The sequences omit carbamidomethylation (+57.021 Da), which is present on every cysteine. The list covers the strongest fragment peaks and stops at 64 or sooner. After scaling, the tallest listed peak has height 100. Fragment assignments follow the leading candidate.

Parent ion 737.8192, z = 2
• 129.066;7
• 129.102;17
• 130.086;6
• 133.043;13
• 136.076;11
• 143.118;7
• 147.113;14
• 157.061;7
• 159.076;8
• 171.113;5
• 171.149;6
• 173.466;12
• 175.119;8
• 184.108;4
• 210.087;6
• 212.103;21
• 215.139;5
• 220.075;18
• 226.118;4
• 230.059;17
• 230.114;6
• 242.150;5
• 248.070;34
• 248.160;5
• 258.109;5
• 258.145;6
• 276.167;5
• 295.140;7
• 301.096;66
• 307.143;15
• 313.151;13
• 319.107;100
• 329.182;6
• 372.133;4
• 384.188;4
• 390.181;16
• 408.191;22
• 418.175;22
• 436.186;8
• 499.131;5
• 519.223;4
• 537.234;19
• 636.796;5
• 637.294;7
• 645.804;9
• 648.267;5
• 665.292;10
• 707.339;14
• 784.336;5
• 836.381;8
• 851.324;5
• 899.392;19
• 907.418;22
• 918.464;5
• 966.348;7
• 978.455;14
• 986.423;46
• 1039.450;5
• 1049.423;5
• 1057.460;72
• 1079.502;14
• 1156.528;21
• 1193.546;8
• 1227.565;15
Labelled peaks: [(147.113, "y1 +K"), (248.160, "y2 +T"), (408.191, "y3 +C"), (537.234, "y4 +E"), (665.292, "y5 +Q"), (899.392, "y7 +YA"), (986.423, "y8 +S"), (1057.460, "y9 +A"), (1156.528, "y10 +V"), (1227.565, "y11 +A"), (248.070, "b2 +CS"), (319.107, "b3 +A"), (418.175, "b4 +V"), (129.102, "y1-H2O"), (130.086, "y1-NH3"), (390.181, "y3-H2O"), (519.223, "y4-H2O"), (648.267, "y5-NH3"), (1039.450, "y9-H2O"), (230.059, "b2-H2O"), (301.096, "b3-H2O"), (133.043, "a1"), (220.075, "a2"), (143.118, "int(AV-CO)"), (159.076, "int(SA)"), (171.113, "int(AV)"), (230.114, "int(QE-CO)"), (242.150, "int(AVA)"), (258.109, "int(QE)"), (258.145, "int(SAV)"), (329.182, "int(SAVA)"), (136.076, "imm. Y")]
Hits:
  CSAVASYAQECTK: 99%
Monoisotopic mass: 1473.6228 Da | Mass error: +0.7 ppm | Backbone bonds with an ion: 10 of 12 | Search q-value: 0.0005 | Measured neutral mass: 1473.624 Da | Specificity: one end was not made by the enzyme | Residues the ladder does not order: C1-S2, Y7-A8

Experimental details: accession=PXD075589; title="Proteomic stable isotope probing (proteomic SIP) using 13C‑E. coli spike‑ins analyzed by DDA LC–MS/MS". Sample details: organism: mouse gut microbiome with Escherichia coli spike-in; material: feces peptides spiked with E. coli peptides; treatment: 13C-labeled E. coli peptide spike-in; dose: 2 atom% 13C. Peptides were generated by digestion with trypsin. Fragmentation: HCD; instrument: Orbitrap Fusion.